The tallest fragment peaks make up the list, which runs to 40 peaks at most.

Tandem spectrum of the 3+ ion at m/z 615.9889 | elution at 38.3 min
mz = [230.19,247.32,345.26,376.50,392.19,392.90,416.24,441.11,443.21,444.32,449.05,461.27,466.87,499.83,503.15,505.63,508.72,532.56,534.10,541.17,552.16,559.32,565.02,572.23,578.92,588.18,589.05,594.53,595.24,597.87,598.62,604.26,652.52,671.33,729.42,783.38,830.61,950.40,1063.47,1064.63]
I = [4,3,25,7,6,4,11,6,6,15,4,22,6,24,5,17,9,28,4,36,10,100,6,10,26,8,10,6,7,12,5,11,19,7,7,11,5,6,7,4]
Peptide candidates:
  [+229.1629]-YVEQSNLMM[+15.9949]EK[+229.1629], probability 98%
Mods: a TMT 6/10/11-plex tag on the N-terminus, oxidation on M9 and a TMT 6/10/11-plex tag on K11; Precursor mass error: +1.7 ppm; Residues the ladder does not order: Y1-N6
Peak annotations:
* 376.50 = y1
* 449.05 = y5++
* 466.87 = b6-H2O++
* 505.63 = y2
* 532.56 = b7++
* 589.05 = b8-H2O++
* 597.87 = b8++
* 652.52 = y3
* 783.38 = y4

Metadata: Organisms in this study: Homo sapiens and Mus musculus. Sample conditions: material: sorted blood reticulocytes; method: TMT multiplexed, SPS-MS3 with FAIMS; fraction: BPRP fraction 03. Peptides were produced with trypsin as the protease. The data were collected using CID fragmentation. Fragments were measured at unit resolution, so match them within 0.5 m/z.